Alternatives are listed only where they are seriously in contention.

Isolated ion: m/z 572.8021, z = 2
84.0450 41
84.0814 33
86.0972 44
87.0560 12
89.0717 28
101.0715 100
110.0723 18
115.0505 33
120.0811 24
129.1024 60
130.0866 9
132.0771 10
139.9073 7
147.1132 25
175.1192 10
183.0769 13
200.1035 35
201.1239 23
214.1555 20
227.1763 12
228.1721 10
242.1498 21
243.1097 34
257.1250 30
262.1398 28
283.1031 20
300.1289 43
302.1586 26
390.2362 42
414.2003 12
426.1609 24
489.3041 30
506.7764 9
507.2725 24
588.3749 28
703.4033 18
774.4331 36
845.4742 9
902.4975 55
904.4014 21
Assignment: (carb)-AQGAADVVKDK (probable, 85%)
Calculated monoisotopic mass: 1143.5884 Da
Precursor mass error: +1.1 ppm
Bond coverage: 10 of 10
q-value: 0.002
Order taken from the database: none
Peak assignments:
84.0450 41 Q-NH3 immonium
84.0814 33 K-NH3 immonium
86.0972 44 ?
87.0560 12 a1
89.0717 28 ?
101.0715 100 Q immonium
110.0723 18 ?
115.0505 33 b1
120.0811 24 ?
129.1024 60 y1-H2O
130.0866 9 y1-NH3
132.0771 10 ?
139.9073 7 ?
147.1132 25 y1
175.1192 10 ?
183.0769 13 ?
200.1035 35 internal GAA
201.1239 23 ?
214.1555 20 ?
227.1763 12 ?
228.1721 10 internal VK
242.1498 21 ?
243.1097 34 b2
257.1250 30 internal QGA
262.1398 28 y2
283.1031 20 b3-NH3
300.1289 43 b3
302.1586 26 ?
390.2362 42 y3
414.2003 12 ?
426.1609 24 ?
489.3041 30 y4
506.7764 9 y10-H2O^2
507.2725 24 y10-NH3^2
588.3749 28 y5
703.4033 18 y6
774.4331 36 y7
845.4742 9 y8
902.4975 55 y9
904.4014 21 ?

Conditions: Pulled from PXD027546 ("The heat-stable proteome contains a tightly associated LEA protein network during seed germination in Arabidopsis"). Organism(s): Arabidopsis thaliana. Experimental condition: strain: Col-0; genotype: wild type; extract: heat-stable protein fraction. Enzyme: trypsin. Instrument: Q Exactive HF; fragmentation: HCD.